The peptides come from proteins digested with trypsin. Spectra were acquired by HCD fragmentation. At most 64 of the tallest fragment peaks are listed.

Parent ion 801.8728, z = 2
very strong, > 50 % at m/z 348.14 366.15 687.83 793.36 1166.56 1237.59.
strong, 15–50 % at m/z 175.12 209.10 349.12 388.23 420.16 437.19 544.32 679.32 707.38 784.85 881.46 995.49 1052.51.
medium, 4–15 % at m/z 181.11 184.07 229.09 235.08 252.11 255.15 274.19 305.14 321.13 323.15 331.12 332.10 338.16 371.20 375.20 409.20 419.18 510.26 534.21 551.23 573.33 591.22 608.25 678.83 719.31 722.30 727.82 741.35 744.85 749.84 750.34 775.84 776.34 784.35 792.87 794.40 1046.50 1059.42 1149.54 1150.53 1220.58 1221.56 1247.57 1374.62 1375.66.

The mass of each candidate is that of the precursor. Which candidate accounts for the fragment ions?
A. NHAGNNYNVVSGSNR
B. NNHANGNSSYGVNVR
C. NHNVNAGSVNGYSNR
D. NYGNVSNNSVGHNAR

Answer B: NNHANGNSSYGVNVR. Matching b and y ions: 6 for A, 19 for B, 5 for C and 2 for D.

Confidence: confident, 99%
What each peak is:
- 175.12: y1
- 181.11: internal HA-CO
- 209.10: internal HA
- 229.09: b2
- 252.11: internal NH
- 274.19: y2
- 323.15: internal NHA
- 338.16: a3
- 348.14: b3-H2O
- 349.12: b3-NH3
- 366.15: b3
- 371.20: y3-NH3
- 388.23: y3
- 409.20: a4
- 419.18: b4-H2O
- 420.16: b4-NH3
- 437.19: b4
- 534.21: b5-NH3
- 544.32: y5
- 551.23: b5
- 591.22: b6-NH3
- 608.25: b6
- 678.83: y13-H2O 2+
- 679.32: y13-NH3 2+
- 687.83: y13 2+
- 707.38: y6
- 722.30: b7
- 744.85: y14 2+
- 792.87: precursor-H2O 2+
- 793.36: precursor-NH3 2+
- 881.46: y8
- 995.49: y9
- 1052.51: y10
- 1059.42: b10
- 1166.56: y11
- 1220.58: y12-NH3
- 1237.59: y12